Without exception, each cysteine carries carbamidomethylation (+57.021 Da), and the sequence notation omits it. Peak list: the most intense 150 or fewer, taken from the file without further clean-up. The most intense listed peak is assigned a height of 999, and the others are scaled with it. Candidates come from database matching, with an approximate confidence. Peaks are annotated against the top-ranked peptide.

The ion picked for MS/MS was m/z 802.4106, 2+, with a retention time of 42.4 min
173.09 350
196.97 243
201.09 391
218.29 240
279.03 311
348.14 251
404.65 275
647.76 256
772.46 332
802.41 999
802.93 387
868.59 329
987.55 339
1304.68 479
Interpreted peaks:
- 772.46: y7
- 987.55: y9 +SQ
- 1304.68: y12 +DTT
- 201.09: b2 +EA
- 173.09: a2
- 802.41: precursor^2
Top candidate: EAVDTTSQPVATEKK [probable, 90%]
Modified residues: none
Calculated mass: 1602.8101 Da
Bonds covered: 4 of 14
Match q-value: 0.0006
Protein match: Protein HemX (hemX, P09127)

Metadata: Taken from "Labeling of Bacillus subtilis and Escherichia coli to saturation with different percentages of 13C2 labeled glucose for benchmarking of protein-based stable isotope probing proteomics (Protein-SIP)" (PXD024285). Species listed for the study: Escherichia coli and Bacillus subtilis subsp. subtilis 6051-HGW. The sample: strain: K12; material: cells; medium: M9 minimal medium with glucose; treatment: glucose-2-13C labeling; dose: 0% 13C2 glucose (natural abundance). Digested with trypsin. Tandem mass spectra were obtained on Q Exactive Plus by means of HCD fragmentation.